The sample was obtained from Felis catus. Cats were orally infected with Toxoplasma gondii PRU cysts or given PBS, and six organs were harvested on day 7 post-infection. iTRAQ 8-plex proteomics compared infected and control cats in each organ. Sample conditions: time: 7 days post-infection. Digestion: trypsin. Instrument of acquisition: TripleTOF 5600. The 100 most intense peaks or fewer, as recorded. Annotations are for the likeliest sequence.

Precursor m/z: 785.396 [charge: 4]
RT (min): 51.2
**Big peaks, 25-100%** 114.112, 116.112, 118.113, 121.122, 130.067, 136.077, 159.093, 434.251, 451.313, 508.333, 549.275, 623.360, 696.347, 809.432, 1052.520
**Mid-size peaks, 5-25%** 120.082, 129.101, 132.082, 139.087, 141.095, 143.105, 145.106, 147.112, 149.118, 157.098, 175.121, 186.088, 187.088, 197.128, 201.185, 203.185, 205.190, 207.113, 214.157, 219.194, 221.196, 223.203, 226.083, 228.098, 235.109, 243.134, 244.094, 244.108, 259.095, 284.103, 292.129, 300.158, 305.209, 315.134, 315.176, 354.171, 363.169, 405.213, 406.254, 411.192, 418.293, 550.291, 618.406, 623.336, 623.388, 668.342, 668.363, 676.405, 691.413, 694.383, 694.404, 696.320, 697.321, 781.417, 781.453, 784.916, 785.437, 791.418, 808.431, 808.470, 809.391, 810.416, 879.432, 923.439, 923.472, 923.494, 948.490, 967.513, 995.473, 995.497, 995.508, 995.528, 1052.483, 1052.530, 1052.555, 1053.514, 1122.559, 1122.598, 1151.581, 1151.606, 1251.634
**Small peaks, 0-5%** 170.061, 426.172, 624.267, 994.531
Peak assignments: 451.313 [y(1) +K(+304.21)] | 508.333 [y(2) +G] | 623.360 [y(3) +D] | 694.404 [y(4) +A] | 808.431 [y(5) +N] | 994.531 [y(6) +W] | 1122.598 [y(8) +GA] | 1251.634 [y(9) +E] | 434.251 [b(1) +(+304.21)-E] | 549.275 [b(2) +D] | 696.347 [b(3) +F] | 809.432 [b(4) +L] | 995.508 [b(5) +W] | 1052.530 [b(6) +G] | 1151.606 [b(7) +V] | 676.405 [y(4)-H2O] | 791.418 [b(4)-H2O] | 406.254 [a(1)] | 668.363 [a(3)] | 967.513 [a(5)] | 186.088 [int(NA)] | 243.134 [int(IE)] | 244.108 [int(WG)] | 292.129 [int(YQ)] | 405.213 [int(YQI)] | 136.077 [imm. Y] | 159.093 [imm. W] | 305.209 [cleaved tag] | 114.112 [reporter ion] | 116.112 [reporter ion] | 118.113 [reporter ion] | 121.122 [reporter ion]
Likeliest peptide: (+304.21)-EDFLWGVSSSAYQIEGAWNADGK(+304.21)
Confidence: 99%
Modified residues: an iTRAQ 8-plex tag on the N-terminus and an iTRAQ 8-plex tag on K23 | Molecular formula: C128[13C]14H208N34[15N]2O44 | Explained intensity: 55% | From protein: Lactase (KL, A0ABI7ZET2) | Position in protein: 486-508 | Species: Felis catus | Precursor neutral mass: 3137.555 Da